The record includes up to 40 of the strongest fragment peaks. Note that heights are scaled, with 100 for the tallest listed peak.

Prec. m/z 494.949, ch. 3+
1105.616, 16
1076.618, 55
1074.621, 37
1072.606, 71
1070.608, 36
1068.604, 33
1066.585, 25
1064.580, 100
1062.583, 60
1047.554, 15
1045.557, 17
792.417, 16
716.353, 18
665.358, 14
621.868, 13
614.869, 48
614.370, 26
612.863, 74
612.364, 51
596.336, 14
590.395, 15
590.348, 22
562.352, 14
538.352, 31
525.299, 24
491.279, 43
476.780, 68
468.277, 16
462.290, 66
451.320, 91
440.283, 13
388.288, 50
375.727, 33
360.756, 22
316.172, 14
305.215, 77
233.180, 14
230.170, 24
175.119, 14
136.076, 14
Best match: [TMTpro]-YGAS[Phospho]LRK[TMTpro], probability 98%
Chemical formula: C51[13C]14H110N13[15N]4O19P | Calculated monoisotopic mass: 1481.8253 Da | Species: Homo sapiens | Residues whose order the peaks leave open: L5-R6
What each peak is: 136.076 = imm. Y, 305.215 = cleaved tag, 360.756 = y3(2+), 440.283 = a1, 451.320 = y1, 462.290 = p-98(3+), 468.277 = b1, 525.299 = b2, 590.395 = y2-17, 596.336 = b3, 665.358 = b4-98

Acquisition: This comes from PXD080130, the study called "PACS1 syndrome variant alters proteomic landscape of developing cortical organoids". Sample from Homo sapiens. Recorded for this sample: material: cortical organoids. The protease used was trypsin. Spectra were recorded on Orbitrap Fusion Lumos using HCD fragmentation.